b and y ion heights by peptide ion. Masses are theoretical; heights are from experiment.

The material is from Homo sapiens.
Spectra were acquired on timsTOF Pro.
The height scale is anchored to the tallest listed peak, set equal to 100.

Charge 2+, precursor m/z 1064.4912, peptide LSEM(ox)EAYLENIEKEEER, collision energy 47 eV
(304.162 37.0) = y2;(330.166 56.5) = b3;(433.204 80.6) = y3;(477.201 37.0) = b4;(562.247 56.5) = y4
(606.244 100.0) = b5;(677.281 51.9) = b6;(690.342 21.3) = y5;(819.384 40.7) = y6;(840.344 33.3) = b7
(932.468 46.3) = y7;(953.428 54.6) = b8;(1046.511 25.0) = y8;(1082.471 38.9) = b9;(1175.554 68.5) = y9
(1288.638 41.7) = y10;(1309.598 21.3) = b11

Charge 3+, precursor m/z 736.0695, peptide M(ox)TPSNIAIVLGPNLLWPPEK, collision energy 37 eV
(276.155 22.4) = y2;(346.143 8.9) = b3;(373.208 19.8) = y3;(433.175 8.5) = b4;(470.261 100.0) = y4
(547.218 39.1) = b5;(547.306 10.4) = y9²⁺;(575.816 12.4) = y10²⁺;(656.340 16.3) = y5;(660.302 13.5) = b6
(731.339 35.4) = b7;(769.424 8.5) = y6;(844.423 10.9) = b8;(882.508 10.4) = y7;(943.492 10.2) = b9
(996.551 8.3) = y8;(1056.576 8.5) = b10;(1093.604 7.0) = y9;(1150.625 9.8) = y10;(1263.710 7.8) = y11
(1475.862 2.0) = y13

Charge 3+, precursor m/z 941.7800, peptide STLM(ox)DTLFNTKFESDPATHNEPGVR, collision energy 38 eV
(302.171 32.7) = b3;(404.707 44.7) = y7²⁺;(428.262 32.2) = y4;(449.206 16.1) = b4;(455.230 65.3) = y8²⁺
(539.275 100.0) = y10²⁺;(557.304 25.1) = y5;(564.233 57.8) = b5;(665.281 22.1) = b6;(671.347 14.6) = y6
(704.826 25.6) = y13²⁺;(778.360 12.6) = y14²⁺;(778.365 45.2) = b7;(808.406 16.1) = y7;(873.898 25.6) = b15²⁺
(892.932 26.1) = y16²⁺;(909.454 17.6) = y8;(925.434 25.6) = b8;(949.953 48.8) = y17²⁺;(957.943 34.2) = b17²⁺
(1008.467 40.2) = b18²⁺;(1023.487 21.1) = y18²⁺;(1039.476 18.6) = b9;(1076.996 20.6) = b19²⁺;(1077.544 28.1) = y10
(1080.029 24.1) = y19²⁺;(1130.553 32.7) = y20²⁺;(1134.018 27.1) = b20²⁺;(1188.067 5.0) = y21²⁺;(1198.539 44.2) = b21²⁺
(1261.584 27.6) = y22²⁺

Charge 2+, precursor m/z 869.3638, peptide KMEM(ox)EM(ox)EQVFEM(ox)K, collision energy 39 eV
(294.148 55.3) = y2;(423.191 75.0) = y3;(536.221 31.6) = b4;(570.259 34.2) = y4;(665.263 19.7) = b5
(797.386 52.6) = y6;(926.429 100.0) = y7;(941.341 32.9) = b7;(1069.400 50.0) = b8;(1444.579 39.5) = b11
(1478.585 30.3) = y11

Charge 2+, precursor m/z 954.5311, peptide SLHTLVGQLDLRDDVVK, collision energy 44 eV
(338.182 41.9) = b3;(345.250 23.4) = y3;(439.230 61.3) = b4;(460.277 66.1) = y4;(552.314 56.4) = b5
(575.304 84.7) = y5;(651.382 100.0) = b6;(708.404 60.5) = b7;(731.405 16.9) = y6;(836.462 49.2) = b8
(844.489 54.1) = y7;(949.547 49.2) = b9;(1064.573 29.0) = b10;(1072.600 32.3) = y9;(1257.680 36.3) = y11
(1356.748 48.4) = y12;(1570.880 8.1) = y14

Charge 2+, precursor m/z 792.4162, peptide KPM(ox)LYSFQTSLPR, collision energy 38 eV
(272.172 52.1) = y2;(373.190 77.6) = b3;(385.256 40.4) = y3;(472.288 51.1) = y4;(486.274 100.0) = b4
(573.336 75.5) = y5;(649.338 22.3) = b5;(701.394 58.5) = y6;(848.462 90.4) = y7;(935.495 87.3) = y8
(1011.497 23.4) = b8;(1098.558 61.7) = y9;(1112.545 44.7) = b9;(1199.577 24.5) = b10;(1211.642 35.1) = y10
(1312.661 23.4) = b11;(1358.677 10.6) = y11

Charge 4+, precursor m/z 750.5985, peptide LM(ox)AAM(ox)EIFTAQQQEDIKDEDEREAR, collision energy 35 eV
(261.127 90.1) = b2;(403.201 28.4) = b4;(550.236 27.1) = b5;(574.271 60.5) = y9²⁺;(630.813 64.2) = y10²⁺
(679.279 29.6) = b6;(752.847 16.1) = y12²⁺;(792.363 38.3) = b7;(816.877 71.6) = y13²⁺;(880.906 53.1) = y14²⁺
(939.431 80.2) = b8;(944.935 29.6) = y15²⁺;(980.454 62.9) = y16²⁺;(1030.978 100.0) = y17²⁺;(1104.512 30.9) = y18²⁺
(1161.054 53.1) = y19²⁺;(1260.618 32.1) = y10

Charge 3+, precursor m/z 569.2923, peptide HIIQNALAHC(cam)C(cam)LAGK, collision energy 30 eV
(204.134 92.4) = y2;(251.150 61.9) = b2;(275.171 42.8) = y3;(339.190 49.5) = b6²⁺;(364.234 81.0) = b3
(388.255 40.9) = y4;(423.191 89.5) = y7²⁺;(492.293 62.8) = b4;(499.780 83.8) = b9²⁺;(548.286 28.6) = y5
(579.795 10.5) = b10²⁺;(606.336 100.0) = b5;(607.792 62.8) = y11²⁺;(659.811 47.6) = b11²⁺;(671.821 87.6) = y12²⁺
(677.373 60.0) = b6;(708.317 41.9) = y6;(716.353 62.8) = b12²⁺;(728.363 47.6) = y13²⁺;(751.871 63.8) = b13²⁺
(784.905 67.6) = y14²⁺;(790.457 70.5) = b7;(845.376 43.8) = y7;(861.494 19.0) = b8;(916.413 24.8) = y8
(1029.497 45.7) = y9;(1100.534 23.8) = y10;(1214.577 31.4) = y11

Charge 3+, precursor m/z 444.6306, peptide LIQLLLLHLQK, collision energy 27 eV
(263.161 39.2) = y4²⁺;(275.171 37.4) = y2;(355.234 15.8) = b3;(376.245 100.0) = y6²⁺;(388.255 22.2) = y3
(468.318 69.6) = b4;(525.314 71.3) = y4;(529.360 26.3) = b9²⁺;(553.358 59.1) = y9²⁺;(581.402 13.5) = b5
(638.398 51.5) = y5;(751.482 61.4) = y6;(864.567 71.3) = y7;(977.651 26.3) = y8

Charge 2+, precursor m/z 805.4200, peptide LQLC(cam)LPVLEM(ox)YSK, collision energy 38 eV
(234.145 41.1) = y2;(242.150 84.2) = b2;(355.234 46.3) = b3;(397.208 60.0) = y3;(515.265 51.6) = b4
(544.244 15.8) = y4;(628.349 100.0) = b5;(673.286 60.0) = y5;(725.401 35.8) = b6;(786.370 10.5) = y6
(982.491 37.9) = y8;(1095.575 97.9) = y9;(1255.606 49.5) = y10;(1368.690 50.5) = y11;(1376.695 36.8) = b11